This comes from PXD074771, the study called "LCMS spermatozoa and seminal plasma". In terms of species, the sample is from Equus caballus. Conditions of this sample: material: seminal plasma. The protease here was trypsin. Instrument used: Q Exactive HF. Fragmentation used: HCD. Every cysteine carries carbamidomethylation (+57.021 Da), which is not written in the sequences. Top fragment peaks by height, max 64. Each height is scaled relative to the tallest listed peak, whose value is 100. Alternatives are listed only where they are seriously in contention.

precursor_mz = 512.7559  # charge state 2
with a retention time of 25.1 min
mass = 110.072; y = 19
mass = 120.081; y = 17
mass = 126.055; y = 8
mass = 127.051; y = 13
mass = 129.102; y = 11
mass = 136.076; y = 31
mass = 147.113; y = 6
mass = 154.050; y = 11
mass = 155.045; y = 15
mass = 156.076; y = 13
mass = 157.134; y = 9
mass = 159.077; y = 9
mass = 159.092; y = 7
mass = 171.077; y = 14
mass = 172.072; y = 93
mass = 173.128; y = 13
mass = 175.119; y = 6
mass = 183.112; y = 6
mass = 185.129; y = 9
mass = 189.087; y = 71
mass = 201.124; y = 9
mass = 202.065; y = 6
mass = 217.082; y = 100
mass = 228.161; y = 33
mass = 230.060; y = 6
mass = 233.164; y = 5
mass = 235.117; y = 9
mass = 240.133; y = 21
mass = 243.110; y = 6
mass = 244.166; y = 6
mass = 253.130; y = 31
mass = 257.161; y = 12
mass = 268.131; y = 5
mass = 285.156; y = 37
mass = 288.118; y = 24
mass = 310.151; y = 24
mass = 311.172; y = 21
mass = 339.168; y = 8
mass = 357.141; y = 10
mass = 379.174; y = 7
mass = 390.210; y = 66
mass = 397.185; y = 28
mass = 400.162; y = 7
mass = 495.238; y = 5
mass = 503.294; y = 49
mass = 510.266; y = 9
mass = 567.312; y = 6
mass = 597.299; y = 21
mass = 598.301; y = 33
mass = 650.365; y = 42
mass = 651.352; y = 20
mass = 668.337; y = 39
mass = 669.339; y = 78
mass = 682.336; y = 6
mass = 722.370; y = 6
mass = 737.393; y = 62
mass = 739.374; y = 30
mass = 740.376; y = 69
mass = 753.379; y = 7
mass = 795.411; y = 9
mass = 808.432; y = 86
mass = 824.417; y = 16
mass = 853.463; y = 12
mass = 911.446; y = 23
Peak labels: 120.08 imm F; 175.12 y1; 189.09 a2; 217.08 b2; 288.12 b3; 357.14 b4-18; 390.21 y4; 503.29 y5; 650.37 y6; 737.39 y7; 808.43 y8
Proposed sequence: SEASFLGTGR (confidence 99%)
Elemental formula: C43H69N13O16
Calculated mass: 1023.4985 Da
Precursor mass error: -1.2 ppm
Intensity explained: 36%
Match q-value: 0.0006
Species: Equus caballus
Measured neutral mass: 1023.497 Da